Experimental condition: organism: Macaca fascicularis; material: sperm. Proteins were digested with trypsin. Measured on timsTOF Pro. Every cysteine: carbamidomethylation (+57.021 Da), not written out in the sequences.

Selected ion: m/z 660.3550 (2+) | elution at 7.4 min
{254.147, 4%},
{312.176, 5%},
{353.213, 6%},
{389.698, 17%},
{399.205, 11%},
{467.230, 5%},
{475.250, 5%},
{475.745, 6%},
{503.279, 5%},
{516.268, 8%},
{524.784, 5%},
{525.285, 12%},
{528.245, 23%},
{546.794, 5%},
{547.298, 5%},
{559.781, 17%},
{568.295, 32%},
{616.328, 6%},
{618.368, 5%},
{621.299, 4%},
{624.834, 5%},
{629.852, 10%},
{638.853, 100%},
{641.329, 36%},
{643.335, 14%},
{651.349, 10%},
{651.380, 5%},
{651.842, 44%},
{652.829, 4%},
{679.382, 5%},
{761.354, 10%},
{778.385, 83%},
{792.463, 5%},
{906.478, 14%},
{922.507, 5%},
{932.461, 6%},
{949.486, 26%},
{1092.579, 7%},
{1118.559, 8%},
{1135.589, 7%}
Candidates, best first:
- ALSVK[Carbamyl]HLESHR (high, 90%)
Monoisotopic mass: 1318.7106 Da; Share of listed intensity explained: 65%; Neutral mass: 1318.695 Da; Residues the ladder does not order: H10-R11
Annotation:
{254.147, 4%} (b3-H2O),
{312.176, 5%} (y2),
{353.213, 6%} (b4-H2O),
{389.698, 17%} (y6^2),
{399.205, 11%} (y3),
{467.230, 5%} (unassigned),
{475.250, 5%} (y7^2),
{475.745, 6%} (unassigned),
{503.279, 5%} (unassigned),
{516.268, 8%} (y8-NH3^2),
{524.784, 5%} (y8^2),
{525.285, 12%} (unassigned),
{528.245, 23%} (y4),
{546.794, 5%} (unassigned),
{547.298, 5%} (unassigned),
{559.781, 17%} (y9-NH3^2),
{568.295, 32%} (y9^2),
{616.328, 6%} (y10-NH3^2),
{618.368, 5%} (unassigned),
{621.299, 4%} (unassigned),
{624.834, 5%} (y10^2),
{629.852, 10%} (unassigned),
{638.853, 100%} (unassigned),
{641.329, 36%} (y5),
{643.335, 14%} (unassigned),
{651.349, 10%} (precursor-H2O^2),
{651.380, 5%} (unassigned),
{651.842, 44%} (precursor-NH3^2),
{652.829, 4%} (unassigned),
{679.382, 5%} (b6),
{761.354, 10%} (y6-NH3),
{778.385, 83%} (y6),
{792.463, 5%} (b7),
{906.478, 14%} (unassigned),
{922.507, 5%} (unassigned),
{932.461, 6%} (y7-NH3),
{949.486, 26%} (y7),
{1092.579, 7%} (unassigned),
{1118.559, 8%} (y9-NH3),
{1135.589, 7%} (y9)